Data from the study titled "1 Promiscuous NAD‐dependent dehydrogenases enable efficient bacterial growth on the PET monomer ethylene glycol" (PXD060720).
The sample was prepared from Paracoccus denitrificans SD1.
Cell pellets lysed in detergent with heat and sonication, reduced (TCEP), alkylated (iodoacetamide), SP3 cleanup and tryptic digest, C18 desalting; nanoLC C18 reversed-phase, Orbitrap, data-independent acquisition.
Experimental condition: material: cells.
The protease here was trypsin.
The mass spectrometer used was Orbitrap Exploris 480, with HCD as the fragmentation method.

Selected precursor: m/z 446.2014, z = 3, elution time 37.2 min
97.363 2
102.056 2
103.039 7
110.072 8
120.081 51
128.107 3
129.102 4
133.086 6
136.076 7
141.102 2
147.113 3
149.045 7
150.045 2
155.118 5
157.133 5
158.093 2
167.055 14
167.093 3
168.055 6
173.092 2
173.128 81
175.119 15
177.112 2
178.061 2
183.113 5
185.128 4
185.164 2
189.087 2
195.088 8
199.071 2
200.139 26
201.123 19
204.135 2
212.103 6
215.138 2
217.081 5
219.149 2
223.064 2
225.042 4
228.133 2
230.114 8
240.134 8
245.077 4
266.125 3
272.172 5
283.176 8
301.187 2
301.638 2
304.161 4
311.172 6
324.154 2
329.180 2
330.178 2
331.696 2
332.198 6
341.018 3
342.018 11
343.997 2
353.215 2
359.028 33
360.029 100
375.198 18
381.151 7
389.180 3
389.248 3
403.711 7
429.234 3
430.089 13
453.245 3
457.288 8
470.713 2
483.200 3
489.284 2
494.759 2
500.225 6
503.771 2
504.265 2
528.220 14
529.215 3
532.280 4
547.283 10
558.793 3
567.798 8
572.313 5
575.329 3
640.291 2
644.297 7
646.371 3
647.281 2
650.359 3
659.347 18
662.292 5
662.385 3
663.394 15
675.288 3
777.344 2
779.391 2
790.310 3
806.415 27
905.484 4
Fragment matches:
m/z 175.119: y1 +R
m/z 304.161: y2 +E
m/z 375.198: y3 +A
m/z 547.283: y5 +TA
m/z 640.291: y11++
m/z 195.088: b2 +GH
m/z 266.125: b3 +A
m/z 381.151: b4 +D
m/z 528.220: b5 +F
m/z 675.288: b6 +F
m/z 790.310: b7 +D
m/z 158.093: y1-NH3
m/z 644.297: y6-H2O
m/z 167.093: a2
m/z 500.225: a5
m/z 102.056: imm E
m/z 110.072: imm H
m/z 120.081: imm F
Peptide: GHADFFDTAAER
Reliability: 0.99
Modifications: none
Theoretical neutral mass: 1335.5844 Da
Precursor error: -1.5 ppm
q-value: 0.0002
Observed mass: 1335.582 Da
Residues whose order the peaks leave open: T8-A9
Likely also present: SIAGTVFSDGKPR (3+), giving b2 201.123, y2 272.172, b4 329.180, y4 457.288, y5 572.313, y6 659.347, y7 806.415, y8 905.484